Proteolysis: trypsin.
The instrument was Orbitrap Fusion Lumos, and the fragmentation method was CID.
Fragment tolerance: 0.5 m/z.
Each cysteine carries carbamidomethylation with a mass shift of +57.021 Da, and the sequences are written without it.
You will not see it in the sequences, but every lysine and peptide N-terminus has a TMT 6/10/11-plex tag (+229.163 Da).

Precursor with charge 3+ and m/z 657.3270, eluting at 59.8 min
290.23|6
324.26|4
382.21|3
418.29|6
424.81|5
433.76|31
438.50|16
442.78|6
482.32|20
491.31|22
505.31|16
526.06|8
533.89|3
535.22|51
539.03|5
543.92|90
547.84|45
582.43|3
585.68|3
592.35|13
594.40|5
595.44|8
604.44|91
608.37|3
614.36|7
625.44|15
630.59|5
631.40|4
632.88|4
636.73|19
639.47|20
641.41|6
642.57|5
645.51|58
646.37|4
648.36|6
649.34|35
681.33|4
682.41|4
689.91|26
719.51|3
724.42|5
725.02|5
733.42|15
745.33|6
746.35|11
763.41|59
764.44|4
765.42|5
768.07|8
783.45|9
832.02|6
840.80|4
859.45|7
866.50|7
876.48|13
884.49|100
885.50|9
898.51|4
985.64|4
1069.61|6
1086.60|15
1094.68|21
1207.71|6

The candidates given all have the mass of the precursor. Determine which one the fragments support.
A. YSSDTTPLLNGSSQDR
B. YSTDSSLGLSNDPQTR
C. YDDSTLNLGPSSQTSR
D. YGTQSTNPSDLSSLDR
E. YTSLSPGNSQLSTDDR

YSSDTTPLLNGSSQDR, listed as A. Number of matched b and y ions: 18 for A, 3 for B, 2 for C, 3 for D and 2 for E.

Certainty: confident, 99%
Peaks accounted for:
290.23  y2
382.21  y7++
418.29  y3
491.31  b7++
505.31  y4
543.92  y10++
547.84  b8++
592.35  y5
594.40  y11++
595.44  b9-H2O++
604.44  b9++
649.34  y6
689.91  b11++
724.42  b12-H2O++
733.42  b12++
746.35  y7-NH3 or y14++
763.41  y7
764.44  y7 13C
765.42  b5-H2O
768.07  b13-H2O++
783.45  b5
832.02  b14-H2O++
859.45  y8-NH3
866.50  b6-H2O
876.48  y8
884.49  b6
885.50  b6 13C
898.51  b15++
1069.61  y10-NH3
1086.60  y10
1094.68  b8
1207.71  b9